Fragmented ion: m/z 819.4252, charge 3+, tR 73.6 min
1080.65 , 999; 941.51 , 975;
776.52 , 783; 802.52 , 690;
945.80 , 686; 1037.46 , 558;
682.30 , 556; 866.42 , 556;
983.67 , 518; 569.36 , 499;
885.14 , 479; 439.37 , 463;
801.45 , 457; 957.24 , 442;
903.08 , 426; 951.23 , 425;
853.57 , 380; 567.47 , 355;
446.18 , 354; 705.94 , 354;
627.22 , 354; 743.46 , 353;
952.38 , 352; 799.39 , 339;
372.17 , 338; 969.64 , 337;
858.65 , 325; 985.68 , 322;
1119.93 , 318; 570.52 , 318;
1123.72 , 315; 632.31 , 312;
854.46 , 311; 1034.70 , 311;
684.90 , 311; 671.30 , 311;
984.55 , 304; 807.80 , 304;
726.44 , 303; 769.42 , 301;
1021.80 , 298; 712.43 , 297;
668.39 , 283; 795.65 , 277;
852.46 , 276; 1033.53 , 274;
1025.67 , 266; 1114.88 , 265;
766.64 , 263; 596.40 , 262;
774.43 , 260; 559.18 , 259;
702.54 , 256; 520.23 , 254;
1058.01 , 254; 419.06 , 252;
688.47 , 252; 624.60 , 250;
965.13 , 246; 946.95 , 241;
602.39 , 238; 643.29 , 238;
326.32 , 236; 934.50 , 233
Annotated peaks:
b11++: 602.39
y11++: 627.22
b12++ or b6-NH3: 671.30
b6: 688.47
y6: 702.54
y13++: 712.43
y7: 801.45
y8: 858.65
y16++: 885.14
b8: 934.50
y17++: 941.51
b9: 1033.53
y20++: 1119.93
Peptide call: AFDQLLMDVGLHEQ[+0.9840]GVTVVLDR
Confidence in the match: 40%
Other candidates: none
Observed mass: 2455.254 Da

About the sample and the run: Biological source: Cutibacterium granulosum DSM 20700. Proteolytic enzyme: trypsin. Fragmentation: CID; instrument: Orbitrap Fusion Lumos. MS2 resolution: low (0.5 m/z tolerance).